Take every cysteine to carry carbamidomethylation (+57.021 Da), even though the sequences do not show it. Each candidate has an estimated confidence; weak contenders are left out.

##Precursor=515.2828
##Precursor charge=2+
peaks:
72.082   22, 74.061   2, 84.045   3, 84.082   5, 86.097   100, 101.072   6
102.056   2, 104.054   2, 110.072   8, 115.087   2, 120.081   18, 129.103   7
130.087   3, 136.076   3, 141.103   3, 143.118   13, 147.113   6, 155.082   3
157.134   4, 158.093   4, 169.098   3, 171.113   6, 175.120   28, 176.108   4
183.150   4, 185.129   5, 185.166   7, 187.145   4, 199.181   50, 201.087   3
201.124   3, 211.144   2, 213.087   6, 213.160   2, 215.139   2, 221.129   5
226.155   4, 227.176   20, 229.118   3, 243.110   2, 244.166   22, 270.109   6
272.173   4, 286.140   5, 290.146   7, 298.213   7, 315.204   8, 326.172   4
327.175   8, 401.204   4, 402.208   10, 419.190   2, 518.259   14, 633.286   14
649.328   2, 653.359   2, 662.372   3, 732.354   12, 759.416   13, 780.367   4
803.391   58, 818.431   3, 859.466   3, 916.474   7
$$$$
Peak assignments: y1 175.12, y2 290.15, y3 419.19, y4 518.26, y5 633.29, y6 732.35, y7 803.39, y8 916.47, b2 227.18, b3 298.21, y1-NH3 158.09, a2 199.18, AV-CO internal 143.12, IA-CO internal 157.13, AV internal 171.11, IA internal 185.13, VE-CO internal 201.12, VE internal 229.12, AVD internal 286.14, immonium V 72.08, immonium E-H2O 84.05, immonium L/I 86.10, immonium E 102.06
First choice: IIAVDVEDR [high, 99%]
Share of listed intensity explained: 65%; Cleavages seen: 8 of 8; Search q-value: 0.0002; Protein: S-(Hydroxymethyl)mycothiol dehydrogenase (SRIMR7_27450, A0ABY3Z6Y7); Taxon: Streptomyces rimosus; Stretches of unproven order: none

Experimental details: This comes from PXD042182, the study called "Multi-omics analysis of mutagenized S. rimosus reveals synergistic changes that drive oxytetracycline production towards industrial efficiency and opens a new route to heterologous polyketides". The sample analysed here came from Streptomyces rimosus subsp. rimosus. Sample details: material: cells. The enzyme used for digestion was trypsin. The instrument used was Q Exactive HF. The peak lists were processed by MaxQuant, which moves fragments of known charge to their 1+ m/z.